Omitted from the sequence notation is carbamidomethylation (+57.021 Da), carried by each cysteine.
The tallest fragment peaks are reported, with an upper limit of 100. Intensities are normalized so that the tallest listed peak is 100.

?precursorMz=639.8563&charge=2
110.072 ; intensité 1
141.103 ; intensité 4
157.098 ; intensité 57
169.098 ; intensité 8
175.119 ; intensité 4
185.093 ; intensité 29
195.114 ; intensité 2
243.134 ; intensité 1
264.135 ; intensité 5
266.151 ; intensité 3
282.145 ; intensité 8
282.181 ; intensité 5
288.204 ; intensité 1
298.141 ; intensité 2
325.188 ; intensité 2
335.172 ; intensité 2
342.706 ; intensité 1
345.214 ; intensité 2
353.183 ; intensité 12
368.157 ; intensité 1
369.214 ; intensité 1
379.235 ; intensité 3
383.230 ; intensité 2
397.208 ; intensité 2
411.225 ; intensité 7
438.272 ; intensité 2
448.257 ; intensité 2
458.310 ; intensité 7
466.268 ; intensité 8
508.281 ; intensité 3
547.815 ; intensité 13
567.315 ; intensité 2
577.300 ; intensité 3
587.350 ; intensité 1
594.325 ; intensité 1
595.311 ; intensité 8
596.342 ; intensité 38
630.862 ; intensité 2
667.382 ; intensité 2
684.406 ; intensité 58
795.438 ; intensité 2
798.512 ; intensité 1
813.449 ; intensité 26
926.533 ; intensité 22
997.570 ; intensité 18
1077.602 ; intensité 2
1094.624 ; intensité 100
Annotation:
1094.624: y10
684.406: y6
157.098: a2
596.342: y11(2+)
185.093: b2
813.449: y7
926.533: y8
997.570: y9
547.815: y10(2+)
353.183: b4
169.098: int PA
282.145: b3
466.268: b5
595.311: b6
411.225: int PALE
458.310: y4
264.135: b3-18
282.181: int PAL
175.119: y1
141.103: int PA-28
577.300: b6-18
508.281: int PPALE
266.151: int PPA
379.235: int PPAL
448.257: b5-18
438.272: a5
335.172: b4-18
795.438: y7-18
325.188: a4
1077.602: y10-17
298.141: int PEA
195.114: int PP
397.208: int PEAV
667.382: y6-17
567.315: a6
342.706: y6(2+)
587.350: y5
288.204: y2
243.134: int LE
Sequence: SPPALEPEAVIR (prob. 99%)
Modified residues: none | Elemental formula: C57H95N15O18 | Calculated mass: 1277.6980 Da | Organism: Homo sapiens | Order taken from the database: A9-V10

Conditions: Derived from Homo sapiens. Tandem mass spectra were obtained by HCD.